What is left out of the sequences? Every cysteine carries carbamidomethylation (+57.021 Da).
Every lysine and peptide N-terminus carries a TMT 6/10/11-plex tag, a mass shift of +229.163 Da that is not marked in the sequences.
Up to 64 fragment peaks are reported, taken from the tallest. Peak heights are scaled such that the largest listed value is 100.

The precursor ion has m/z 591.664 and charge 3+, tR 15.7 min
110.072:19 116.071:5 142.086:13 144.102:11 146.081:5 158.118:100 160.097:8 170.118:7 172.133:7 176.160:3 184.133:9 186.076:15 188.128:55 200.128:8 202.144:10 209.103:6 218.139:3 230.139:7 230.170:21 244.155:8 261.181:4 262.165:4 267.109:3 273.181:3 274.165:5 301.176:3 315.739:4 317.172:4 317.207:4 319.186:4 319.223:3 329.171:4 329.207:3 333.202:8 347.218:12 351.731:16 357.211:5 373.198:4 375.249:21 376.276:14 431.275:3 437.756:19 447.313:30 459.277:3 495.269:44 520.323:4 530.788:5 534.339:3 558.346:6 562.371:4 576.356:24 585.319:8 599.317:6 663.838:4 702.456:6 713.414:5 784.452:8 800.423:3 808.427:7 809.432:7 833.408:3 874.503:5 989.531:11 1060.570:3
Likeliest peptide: KDGDDAHEAK
Match confidence: almost certain
Could also be: n/a
Mods: only the fixed ones
Calculated mass: 1771.9673 Da
Explained intensity: 38%
Cleavages seen: 7 of 9
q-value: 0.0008
Neutral mass: 1771.970 Da
Order not shown by the fragments: K1-D2, G3-D4
Annotated peaks:
110.072 19 H immonium
116.071 5 n/a
142.086 13 n/a
144.102 11 n/a
146.081 5 n/a
158.118 100 n/a
160.097 8 n/a
170.118 7 n/a
172.133 7 n/a
176.160 3 n/a
184.133 9 n/a
186.076 15 n/a
188.128 55 n/a
200.128 8 n/a
202.144 10 n/a
209.103 6 n/a
218.139 3 n/a
230.139 7 n/a
230.170 21 intact tag
244.155 8 n/a
261.181 4 n/a
262.165 4 n/a
267.109 3 n/a
273.181 3 n/a
274.165 5 n/a
301.176 3 n/a
315.739 4 n/a
317.172 4 n/a
317.207 4 n/a
319.186 4 n/a
319.223 3 n/a
329.171 4 n/a
329.207 3 n/a
333.202 8 n/a
347.218 12 n/a
351.731 16 b2++
357.211 5 y4++
373.198 4 n/a
375.249 21 n/a
376.276 14 y1+
431.275 3 n/a
437.756 19 b4++
447.313 30 y2+
459.277 3 n/a
495.269 44 b5++
520.323 4 n/a
530.788 5 b6++
534.339 3 n/a
558.346 6 y3-H2O+
562.371 4 n/a
576.356 24 y3+
585.319 8 n/a
599.317 6 b7++
663.838 4 b8++
702.456 6 b2+
713.414 5 y4+
784.452 8 y5+
800.423 3 n/a
808.427 7 n/a
809.432 7 n/a
833.408 3 n/a
874.503 5 b4+
989.531 11 b5+
1060.570 3 b6+

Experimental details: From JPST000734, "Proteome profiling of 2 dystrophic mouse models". Sample origin: Mus musculus. For digestion, trypsin was used. Tandem mass spectra were obtained on Q Exactive by means of HCD fragmentation.